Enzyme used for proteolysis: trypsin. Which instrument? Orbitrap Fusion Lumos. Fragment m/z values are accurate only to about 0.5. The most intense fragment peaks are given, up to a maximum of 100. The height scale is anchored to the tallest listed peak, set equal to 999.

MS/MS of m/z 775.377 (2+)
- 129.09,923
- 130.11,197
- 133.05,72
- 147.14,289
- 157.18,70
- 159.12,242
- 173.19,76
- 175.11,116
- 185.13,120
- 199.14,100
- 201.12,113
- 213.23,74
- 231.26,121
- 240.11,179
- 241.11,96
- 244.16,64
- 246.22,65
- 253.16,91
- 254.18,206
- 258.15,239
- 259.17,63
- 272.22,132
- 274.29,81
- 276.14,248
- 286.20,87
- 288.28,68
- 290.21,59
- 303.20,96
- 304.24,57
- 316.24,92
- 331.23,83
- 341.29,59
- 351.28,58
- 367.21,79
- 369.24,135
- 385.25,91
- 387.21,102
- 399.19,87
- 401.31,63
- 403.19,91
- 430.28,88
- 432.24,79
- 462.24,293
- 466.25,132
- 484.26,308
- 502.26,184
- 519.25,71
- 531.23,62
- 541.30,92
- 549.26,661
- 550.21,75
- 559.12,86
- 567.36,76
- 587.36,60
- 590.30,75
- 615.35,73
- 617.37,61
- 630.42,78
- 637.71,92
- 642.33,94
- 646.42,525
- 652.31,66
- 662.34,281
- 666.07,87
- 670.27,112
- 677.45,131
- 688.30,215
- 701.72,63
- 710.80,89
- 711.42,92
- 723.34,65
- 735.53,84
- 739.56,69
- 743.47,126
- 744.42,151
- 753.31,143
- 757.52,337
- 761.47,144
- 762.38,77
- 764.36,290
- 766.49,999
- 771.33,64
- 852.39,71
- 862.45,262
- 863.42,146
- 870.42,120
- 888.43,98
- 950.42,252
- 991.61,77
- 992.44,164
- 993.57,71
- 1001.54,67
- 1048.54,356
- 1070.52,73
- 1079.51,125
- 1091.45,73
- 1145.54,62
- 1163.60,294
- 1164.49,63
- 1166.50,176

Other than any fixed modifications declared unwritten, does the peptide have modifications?
None.

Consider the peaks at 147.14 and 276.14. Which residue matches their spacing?
A difference of 129.00 is observed; it matches glutamate (E), residue mass 129.04.

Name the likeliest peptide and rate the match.
EEKDGETVISWEK
Chance of being right: 90%

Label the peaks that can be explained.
[(129.09, "y1-H2O"), (147.14, "y1"), (159.12, "imm(W)"), (258.15, "y2-H2O"), (276.14, "y2"), (369.24, "b3-H2O"), (387.21, "b3"), (462.24, "y3"), (484.26, "b4-H2O"), (502.26, "b4"), (541.30, "b5-H2O"), (549.26, "y4"), (550.21, "y4 isotope"), (559.12, "b5"), (646.42, "y11++"), (662.34, "y5"), (670.27, "b6-H2O"), (688.30, "b6"), (743.47, "y6-H2O"), (744.42, "y6-NH3"), (761.47, "y6"), (762.38, "y6 isotope"), (766.49, "p-H2O++"), (771.33, "b7-H2O"), (862.45, "y7"), (863.42, "y7 isotope"), (870.42, "b8-H2O"), (888.43, "b8"), (991.61, "y8"), (1001.54, "b9"), (1048.54, "y9"), (1070.52, "b10-H2O"), (1145.54, "y10-H2O"), (1163.60, "y10"), (1164.49, "y10 isotope")]

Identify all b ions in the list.
b3, b4, b5, b6, b8 and b9.